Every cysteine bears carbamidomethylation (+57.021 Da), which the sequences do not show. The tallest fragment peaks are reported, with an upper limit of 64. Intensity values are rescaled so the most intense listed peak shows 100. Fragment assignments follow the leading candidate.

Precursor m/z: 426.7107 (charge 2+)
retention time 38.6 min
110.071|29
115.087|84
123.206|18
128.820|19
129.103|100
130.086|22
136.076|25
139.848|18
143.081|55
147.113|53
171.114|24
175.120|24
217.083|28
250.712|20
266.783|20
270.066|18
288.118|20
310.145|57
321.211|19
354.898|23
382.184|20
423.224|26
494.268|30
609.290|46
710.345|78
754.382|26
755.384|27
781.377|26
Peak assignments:
a2: 115.087
y1-H2O: 129.103
y1-NH3: 130.086
b2: 143.081
y1: 147.113
internal TD: 217.083
internal ATD: 288.118
y2: 310.145
y7-H2O++: 382.184
y3: 423.224
y4: 494.268
y5: 609.290
y6: 710.345
y7: 781.377
Proposed sequence: AATDALM(diox)K, highly likely
Modifications: dioxidation on M7; Elemental formula: C34H61N9O14S; Monoisotopic mass: 851.4059 Da; Precursor mass error: +1.1 ppm; Share of listed intensity explained: 68%; Bonds covered: 7 of 7; Protein's organism: Saccharomyces cerevisiae

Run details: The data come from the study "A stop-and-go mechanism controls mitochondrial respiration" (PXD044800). Sample source (organism): Saccharomyces cerevisiae. Sample details: material: mitochondria. Digestion enzyme: trypsin. Instrument for these spectra: Orbitrap Exploris 480.